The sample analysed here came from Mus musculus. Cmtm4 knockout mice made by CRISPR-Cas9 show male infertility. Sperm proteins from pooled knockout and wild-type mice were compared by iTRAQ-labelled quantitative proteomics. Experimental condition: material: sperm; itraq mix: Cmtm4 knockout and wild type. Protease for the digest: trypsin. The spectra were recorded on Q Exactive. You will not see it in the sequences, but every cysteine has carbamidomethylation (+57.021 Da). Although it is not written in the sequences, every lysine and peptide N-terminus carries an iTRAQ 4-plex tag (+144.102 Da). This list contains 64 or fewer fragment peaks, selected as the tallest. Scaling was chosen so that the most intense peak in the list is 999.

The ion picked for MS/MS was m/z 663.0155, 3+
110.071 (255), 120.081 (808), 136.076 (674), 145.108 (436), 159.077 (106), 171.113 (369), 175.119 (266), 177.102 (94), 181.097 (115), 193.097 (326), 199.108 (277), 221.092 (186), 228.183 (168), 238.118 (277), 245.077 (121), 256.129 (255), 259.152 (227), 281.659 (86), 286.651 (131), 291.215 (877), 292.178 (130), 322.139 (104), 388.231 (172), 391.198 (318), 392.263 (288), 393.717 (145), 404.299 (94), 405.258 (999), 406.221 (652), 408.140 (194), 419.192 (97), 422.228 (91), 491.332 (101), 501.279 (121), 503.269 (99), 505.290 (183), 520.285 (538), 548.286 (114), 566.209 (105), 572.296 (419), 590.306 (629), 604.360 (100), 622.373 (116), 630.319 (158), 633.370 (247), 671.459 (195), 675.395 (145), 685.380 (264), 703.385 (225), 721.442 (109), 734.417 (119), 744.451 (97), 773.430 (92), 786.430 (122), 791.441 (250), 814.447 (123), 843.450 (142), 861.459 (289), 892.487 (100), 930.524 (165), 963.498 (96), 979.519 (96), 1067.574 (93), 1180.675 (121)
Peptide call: FNPSITGFSTGTLDNK
Confidence: 99%
Mods: only the fixed ones
Elemental formula: C83[13C]6H139N21[15N]2O28
Theoretical neutral mass: 1986.0302 Da
Precursor mass error: -2.8 ppm
Protein match: Phospholipase B1, membrane-associated (Plb1, Q3TTY0)
Location: 1152-1167
Neutral mass: 1986.025 Da
Peak annotations: immonium F = 120.081, cleaved tag = 145.108, int. TG = 159.077, y1+ = 291.215, b1+ = 292.178, y2-NH3+ = 388.231, y2+ = 405.258, b2+ = 406.221, b3+ = 503.269, y3+ = 520.285, b4-H2O+ = 572.296, b4+ = 590.306, y4+ = 633.370, a5+ = 675.395, b5-H2O+ = 685.380, b5+ = 703.385, y5+ = 734.417, y6-H2O+ = 773.430, b6-H2O+ = 786.430, y6+ = 791.441, b7-H2O+ = 843.450, b7+ = 861.459, y7+ = 892.487, y8+ = 979.519